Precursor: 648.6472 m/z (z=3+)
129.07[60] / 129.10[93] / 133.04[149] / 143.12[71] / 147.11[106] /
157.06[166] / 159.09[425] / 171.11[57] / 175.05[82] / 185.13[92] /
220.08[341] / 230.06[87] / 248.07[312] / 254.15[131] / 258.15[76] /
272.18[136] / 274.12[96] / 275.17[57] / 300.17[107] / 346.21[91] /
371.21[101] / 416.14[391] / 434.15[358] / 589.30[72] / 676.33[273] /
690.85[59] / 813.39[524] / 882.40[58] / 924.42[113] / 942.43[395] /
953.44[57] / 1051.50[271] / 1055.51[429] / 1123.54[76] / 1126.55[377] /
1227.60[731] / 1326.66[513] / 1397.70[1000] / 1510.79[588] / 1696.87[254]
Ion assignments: 147.11 y1 +K, 275.17 y2 +Q, 346.21 y3 +A, 589.30 y5 +NE, 676.33 y6 +S, 813.39 y7 +H, 942.43 y8 +E, 1055.51 y9 +L, 1126.55 y10 +A, 1227.60 y11 +T, 1326.66 y12 +V, 1397.70 y13 +A, 1510.79 y14 +L, 1696.87 y15 +W, 248.07 b2 +C(cam)S, 434.15 b3 +W, 129.10 y1-H2O, 258.15 y2-NH3, 924.42 y8-H2O, 690.85 y13-NH3^2, 230.06 b2-H2O, 416.14 b3-H2O, 133.04 a1, 220.08 a2, 143.12 internal AV-CO, 171.11 internal AV, 185.13 internal LA, 274.12 internal SW, 300.17 internal WL, 371.21 internal WLA, 159.09 imm(W)
Top candidate: C(cam)SWLAVTALEHSNEAQK - 99%
Elemental formula: C83H130N24O28S | Calculated mass: 1942.9207 Da | Precursor mass error: -0.5 ppm | Backbone bonds with an ion: 14 of 16 | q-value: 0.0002 | Source protein: Farnesyl pyrophosphate synthase (LOC113504364, A0A7E5WP20)

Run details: Organisms in this study: Spodoptera frugiperda and Trichoplusia ni. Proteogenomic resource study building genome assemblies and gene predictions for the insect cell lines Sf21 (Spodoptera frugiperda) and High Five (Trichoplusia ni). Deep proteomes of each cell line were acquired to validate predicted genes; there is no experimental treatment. The sample: strain: High Five; material: cells; extract: tryptic peptides, high pH reversed-phase prefractionated; method: MaxQuant Andromeda peak list, HCD FTMS. Proteins were proteolysed with trypsin. The peak lists were processed by MaxQuant, which moves fragments of known charge to their 1+ m/z.